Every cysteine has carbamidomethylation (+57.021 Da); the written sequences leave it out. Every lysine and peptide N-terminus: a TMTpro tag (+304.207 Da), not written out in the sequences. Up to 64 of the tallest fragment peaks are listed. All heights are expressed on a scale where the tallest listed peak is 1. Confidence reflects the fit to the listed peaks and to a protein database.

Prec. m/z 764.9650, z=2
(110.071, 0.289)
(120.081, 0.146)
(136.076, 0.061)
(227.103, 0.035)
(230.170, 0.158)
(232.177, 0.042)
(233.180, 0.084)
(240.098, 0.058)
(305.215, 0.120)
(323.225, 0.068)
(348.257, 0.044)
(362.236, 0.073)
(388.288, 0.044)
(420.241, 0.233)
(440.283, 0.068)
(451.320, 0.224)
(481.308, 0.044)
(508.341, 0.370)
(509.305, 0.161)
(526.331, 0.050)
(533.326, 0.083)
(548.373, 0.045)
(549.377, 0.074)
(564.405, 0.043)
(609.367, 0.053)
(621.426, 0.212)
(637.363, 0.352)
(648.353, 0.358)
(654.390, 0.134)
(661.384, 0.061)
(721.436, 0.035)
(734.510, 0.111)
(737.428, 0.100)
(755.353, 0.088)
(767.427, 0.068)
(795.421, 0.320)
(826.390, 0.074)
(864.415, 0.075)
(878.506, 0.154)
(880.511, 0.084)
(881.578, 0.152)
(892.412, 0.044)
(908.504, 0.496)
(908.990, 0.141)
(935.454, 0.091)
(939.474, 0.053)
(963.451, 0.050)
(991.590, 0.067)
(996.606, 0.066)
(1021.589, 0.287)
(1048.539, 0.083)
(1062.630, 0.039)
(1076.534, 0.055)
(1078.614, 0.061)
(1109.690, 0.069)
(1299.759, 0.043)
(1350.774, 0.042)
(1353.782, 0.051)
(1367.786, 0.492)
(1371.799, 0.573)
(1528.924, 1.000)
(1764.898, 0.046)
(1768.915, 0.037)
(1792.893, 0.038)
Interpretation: DIDFLIGK, probability 99%
Modifications: only the fixed ones
Mass error: -0.2 ppm
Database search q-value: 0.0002
From protein: RING-type E3 ubiquitin transferase (Trim36, F1LY63)
Position in protein: 263-270
Residues the ladder does not order: none
Fragment ions: 120.081 -> immonium F; 305.215 -> cleaved tag; 420.241 -> b1+; 451.320 -> y1+; 508.341 -> y2+; 533.326 -> b2+; 621.426 -> y3+; 648.353 -> b3+; 734.510 -> y4+; 767.427 -> a4+; 795.421 -> b4+; 880.511 -> a5+; 881.578 -> y5+; 908.504 -> b5+; 996.606 -> y6+; 1021.589 -> b6+; 1078.614 -> b7+; 1109.690 -> y7+; 1528.924 -> precursor+

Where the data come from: organism=Rattus norvegicus. Proteins were digested with trypsin. Analysis was carried out on Q Exactive HF.